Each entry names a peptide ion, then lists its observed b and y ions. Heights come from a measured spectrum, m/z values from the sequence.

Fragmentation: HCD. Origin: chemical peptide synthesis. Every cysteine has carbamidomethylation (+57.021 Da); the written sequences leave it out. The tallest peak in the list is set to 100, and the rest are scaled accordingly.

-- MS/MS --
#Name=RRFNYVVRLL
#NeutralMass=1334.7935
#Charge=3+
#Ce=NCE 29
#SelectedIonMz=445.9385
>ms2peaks
132.102   26 y1
157.108   8 b2 2+
245.186   10 y2
250.681   2 y4 2+
287.664   10 b4 2+
369.196   8 b5 2+
401.287   10 y3
418.730   24 b6 2+
468.264   18 b7 2+
500.355   100 y4
590.353   3 y9 2+
599.424   43 y5
762.487   13 y6
876.530   5 y7
1023.599   7 y8

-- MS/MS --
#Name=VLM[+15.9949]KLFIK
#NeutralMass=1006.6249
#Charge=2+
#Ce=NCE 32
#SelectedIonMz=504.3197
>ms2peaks
147.113   58 y1
213.160   38 b2
260.197   18 y2
398.243   32 y6 2+
407.265   28 y3
454.786   79 y7 2+
520.349   35 y4
601.374   14 b5
648.444   52 y5
748.443   27 b6
795.480   100 y6
861.527   14 b7
908.564   28 y7

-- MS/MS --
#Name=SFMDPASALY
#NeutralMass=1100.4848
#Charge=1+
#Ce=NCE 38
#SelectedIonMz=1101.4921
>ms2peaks
182.081   6 y1
235.108   100 b2
295.165   18 y2
366.148   14 b3
481.175   28 b4
578.228   5 b5
621.324   7 y6
649.265   7 b6
736.297   6 b7
807.334   8 b8

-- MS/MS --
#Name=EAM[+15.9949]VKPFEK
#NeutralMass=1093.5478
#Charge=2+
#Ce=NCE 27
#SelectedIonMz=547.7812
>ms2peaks
147.113   51 y1
201.087   14 b2
276.155   17 y2
348.122   37 b3
423.224   6 y3
447.191   14 b4
447.741   80 y7 2+
483.260   57 y8 2+
520.277   100 y4
648.372   54 y5
747.440   43 y6
819.407   9 b7
894.475   20 y7
948.450   17 b8

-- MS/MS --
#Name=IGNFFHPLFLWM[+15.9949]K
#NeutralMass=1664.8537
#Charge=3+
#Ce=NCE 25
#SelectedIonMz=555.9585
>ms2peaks
171.113   8 b2
285.156   2 b3
294.148   2 y2
475.762   5 y7 2+
480.228   2 y3
544.292   4 y8 2+
593.312   2 y4
617.826   6 y9 2+
691.360   8 y10 2+
740.380   4 y5
748.381   31 y11 2+
776.892   100 y12 2+
950.517   10 y7
1073.557   1 b9
1087.576   3 y8

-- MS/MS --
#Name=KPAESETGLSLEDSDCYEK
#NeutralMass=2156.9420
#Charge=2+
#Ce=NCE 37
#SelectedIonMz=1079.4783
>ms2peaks
147.113   39 y1
226.155   37 b2
276.155   41 y2
426.235   31 b4
439.219   57 y3
599.249   100 y4
642.309   45 b6
714.276   41 y5
743.357   25 b7
800.378   30 b8
801.308   75 y6
913.463   69 b9
916.335   46 y7
1000.495   42 b10
1045.378   32 y8
1158.462   21 y9
1245.494   55 y10
1415.599   42 y12
1516.647   25 y13

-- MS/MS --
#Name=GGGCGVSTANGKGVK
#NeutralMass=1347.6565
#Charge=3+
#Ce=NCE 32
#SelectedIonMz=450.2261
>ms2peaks
115.050   48 b2
147.113   26 y1
172.072   22 b3
246.181   4 y2
301.685   5 y6 2+
303.203   22 y3
332.102   10 b4
337.203   17 y7 2+
387.727   29 y8 2+
389.124   7 b5
431.243   96 y9 2+
431.298   6 y4
480.777   18 y10 2+
488.192   4 b6
488.319   29 y5
509.288   62 y11 2+
589.303   14 y12 2+
602.362   51 y6
617.814   6 y13 2+
673.399   63 y7
774.447   40 y8
861.479   100 y9
960.547   5 y10
1017.569   12 y11

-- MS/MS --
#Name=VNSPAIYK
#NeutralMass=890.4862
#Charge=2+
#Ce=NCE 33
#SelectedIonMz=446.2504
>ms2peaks
147.113   34 y1
214.119   59 b2
296.179   16 y5 2+
301.151   11 b3
310.176   100 y2
339.695   2 y6 2+
423.260   37 y3
494.297   23 y4
591.350   89 y5
678.382   79 y6
792.425   67 y7

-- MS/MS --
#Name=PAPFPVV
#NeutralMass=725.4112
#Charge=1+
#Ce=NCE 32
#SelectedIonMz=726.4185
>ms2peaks
169.097   22 b2
217.155   2 y2
266.150   20 b3
314.207   100 y3
413.218   27 b4
461.276   11 y4
510.271   5 b5
558.329   37 y5
609.340   4 b6
629.366   5 y6

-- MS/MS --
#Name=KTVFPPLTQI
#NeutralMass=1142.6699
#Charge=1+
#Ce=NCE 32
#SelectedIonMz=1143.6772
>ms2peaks
361.208   1 y3
476.287   3 b4
571.345   6 y5
573.340   4 b5
668.398   100 y6
783.476   5 b7
815.466   6 y7
884.524   4 b8
1012.583   3 b9

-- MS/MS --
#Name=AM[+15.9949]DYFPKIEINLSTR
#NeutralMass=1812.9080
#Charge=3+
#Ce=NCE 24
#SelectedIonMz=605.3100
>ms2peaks
219.080   15 b2
334.107   11 b3
363.199   8 y3
476.283   5 y4
497.170   4 b4
537.319   4 y9 2+
556.260   5 b9 2+
585.846   37 y10 2+
590.326   15 y5
644.238   7 b5
659.380   26 y11 2+
669.824   1 b11 2+
703.410   7 y6
726.366   1 b12 2+
740.912   22 y12 2+
798.425   100 y13 2+
832.452   8 y7
871.943   4 y14 2+
945.536   4 y8
1111.513   3 b9
1170.684   3 y10